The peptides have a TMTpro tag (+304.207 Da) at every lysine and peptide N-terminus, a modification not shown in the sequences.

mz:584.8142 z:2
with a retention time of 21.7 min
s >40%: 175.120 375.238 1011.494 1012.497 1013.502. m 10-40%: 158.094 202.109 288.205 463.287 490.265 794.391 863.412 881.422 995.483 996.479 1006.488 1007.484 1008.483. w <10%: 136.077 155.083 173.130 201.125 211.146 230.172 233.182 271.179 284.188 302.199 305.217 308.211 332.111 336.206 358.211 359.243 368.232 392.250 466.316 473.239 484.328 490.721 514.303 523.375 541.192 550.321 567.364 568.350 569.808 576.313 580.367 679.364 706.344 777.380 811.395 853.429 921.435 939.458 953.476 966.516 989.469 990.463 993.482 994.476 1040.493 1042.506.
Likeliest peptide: SASEDSIR
Confidence in the match: 99%
Modifications: only the fixed ones
Formula: C41[13C]7H82N12[15N]2O19
Theoretical neutral mass: 1167.6056 Da
Precursor error: +7.0 ppm
From protein: Sodium channel protein type 2 subunit alpha (Scn2a, B1AWN6)
Location: 526-533
Species: Mus musculus
Fragment annotation: 175.12: y1; 288.21: y2; 375.24: y3; 490.27: y4; 706.34: y6; 777.38: y7; 392.25: b1; 463.29: b2; 550.32: b3; 679.36: b4; 794.39: b5; 881.42: b6; 158.09: y1-NH3; 271.18: y2-NH3; 358.21: y3-NH3; 473.24: y4-NH3; 863.41: b6-H2O; 853.43: a6; 332.11: int. SED; 305.22: tag ion

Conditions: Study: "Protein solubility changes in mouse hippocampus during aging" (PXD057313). The sample under study is from Mus musculus. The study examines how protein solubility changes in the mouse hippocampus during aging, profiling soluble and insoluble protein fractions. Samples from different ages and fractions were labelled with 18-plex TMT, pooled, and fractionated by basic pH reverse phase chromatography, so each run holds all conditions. Conditions of this sample: run type: fraction series; material: hippocampus; fraction: 10. The peptides come from proteins digested with trypsin. Tandem mass spectra were obtained on Orbitrap Exploris 480 by means of HCD fragmentation.